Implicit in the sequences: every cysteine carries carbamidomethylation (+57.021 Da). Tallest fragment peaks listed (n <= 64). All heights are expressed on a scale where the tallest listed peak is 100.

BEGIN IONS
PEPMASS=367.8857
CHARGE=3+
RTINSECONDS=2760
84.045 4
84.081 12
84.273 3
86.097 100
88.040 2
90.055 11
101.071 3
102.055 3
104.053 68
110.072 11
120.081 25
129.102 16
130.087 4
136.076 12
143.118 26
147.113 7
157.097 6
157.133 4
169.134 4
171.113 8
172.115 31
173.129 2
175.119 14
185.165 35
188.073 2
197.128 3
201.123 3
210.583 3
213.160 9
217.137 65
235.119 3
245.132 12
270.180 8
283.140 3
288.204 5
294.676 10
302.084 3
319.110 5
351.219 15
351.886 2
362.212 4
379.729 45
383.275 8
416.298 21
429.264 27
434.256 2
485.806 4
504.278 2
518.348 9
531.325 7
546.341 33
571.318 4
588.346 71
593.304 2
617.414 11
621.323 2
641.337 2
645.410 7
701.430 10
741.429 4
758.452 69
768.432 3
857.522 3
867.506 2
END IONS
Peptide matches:
- MLVGIGDKIR	0.99
Modifications: none
Calculated mass: 1100.6376 Da
Backbone bonds with an ion: 9 of 9
Species: Homo sapiens
Termini: one end was not made by the enzyme
Fragment assignments: 86.097 = imm L/I; 588.346 = y(5); 758.452 = y(7); 104.053 = imm M; 217.137 = a(2); 379.729 = y(7)^2; 185.165 = int LV-CO; 429.264 = y(8)^2; 143.118 = int GI-CO; 416.298 = y(3); 129.102 = int VG-CO; 351.219 = y(6)^2; 175.119 = y(1); 245.132 = b(2); 84.081 = imm K-NH3; 294.676 = y(5)^2; 701.430 = y(6); 213.160 = int LV; 270.180 = int LVG; 171.113 = int GI; 531.325 = y(4); 157.097 = int VG; 288.204 = y(2); 485.806 = y(9)^2; 741.429 = y(7)-NH3; 362.212 = precursor-NH3^3; 857.522 = y(8); 88.040 = imm D

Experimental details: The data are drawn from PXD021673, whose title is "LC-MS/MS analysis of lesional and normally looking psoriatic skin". The sample was obtained from Homo sapiens. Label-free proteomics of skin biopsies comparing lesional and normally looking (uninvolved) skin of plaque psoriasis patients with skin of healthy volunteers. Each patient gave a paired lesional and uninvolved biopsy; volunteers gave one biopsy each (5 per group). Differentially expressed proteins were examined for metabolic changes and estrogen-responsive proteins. Conditions of this sample: material: healthy skin; clinical group: healthy volunteer. For digestion, trypsin was used. For these measurements the instrument was Q Exactive and fragmentation was done by HCD.